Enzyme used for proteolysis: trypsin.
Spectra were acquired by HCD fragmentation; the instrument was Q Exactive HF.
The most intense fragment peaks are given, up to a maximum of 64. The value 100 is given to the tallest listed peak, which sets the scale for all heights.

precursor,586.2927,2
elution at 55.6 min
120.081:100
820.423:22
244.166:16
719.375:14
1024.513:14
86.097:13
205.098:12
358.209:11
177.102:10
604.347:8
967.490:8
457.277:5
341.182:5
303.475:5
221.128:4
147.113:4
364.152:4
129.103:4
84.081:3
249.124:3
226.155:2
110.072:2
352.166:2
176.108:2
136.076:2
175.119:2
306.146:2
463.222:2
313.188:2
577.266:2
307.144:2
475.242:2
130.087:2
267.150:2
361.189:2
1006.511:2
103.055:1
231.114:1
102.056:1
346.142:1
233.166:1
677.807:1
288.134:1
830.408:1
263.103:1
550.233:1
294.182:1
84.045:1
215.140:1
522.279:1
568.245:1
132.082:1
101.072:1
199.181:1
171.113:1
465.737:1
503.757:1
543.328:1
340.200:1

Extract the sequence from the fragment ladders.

For the precursor at m/z 586.2927 in charge state 2+, the neutral mass is 1170.571 Da.

From the C-terminus, the y series, with water plus one proton (19.018) as its origin:
y1 147.113: +128.095 = K
y2 244.166: +97.053 = P
y3 358.209: +114.043 = N
y4 457.277: +99.068 = V
y5 604.347: +147.070 = F
y6 719.375: +115.028 = D
y7 820.423: +101.048 = T
y8 967.490: +147.067 = F
y9 1024.513: +57.023 = G
How far from the last y ion to MH+? 147.07 = F

b-ion ladder, read starting at the N-terminus, from a single proton (1.007):
b2 205.098: +204.091 = a mass that would fit F + G
b3 352.166: +147.068 = F
b5 568.245: +216.079 = a mass that would fit C + L/I, or D + T, or E + S

The spectrum is assigned to FGFTDFVNPK, calculated mass 1170.571 Da.

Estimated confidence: 0.99
Fragment ions: 147.11 = y1; 244.17 = y2; 358.21 = y3; 457.28 = y4; 604.35 = y5; 719.38 = y6; 820.42 = y7; 967.49 = y8; 1024.51 = y9; 205.10 = b2; 352.17 = b3; 568.25 = b5; 129.10 = y1-H2O; 130.09 = y1-NH3; 226.16 = y2-H2O; 340.20 = y3-H2O; 341.18 = y3-NH3; 475.24 = y8-H2O(2+); 1006.51 = y9-H2O; 503.76 = y9-H2O(2+); 550.23 = b5-H2O; 177.10 = a2; 221.13 = FT-CO internal; 231.11 = FT-H2O internal; 249.12 = FT internal; 263.10 = DF internal; 288.13 = GFT-H2O internal; 306.15 = GFT internal; 346.14 = FTD-H2O internal; 361.19 = FVN internal; 364.15 = FTD internal; 463.22 = TDFV internal; 84.08 = imm. K-NH3; 120.08 = imm. F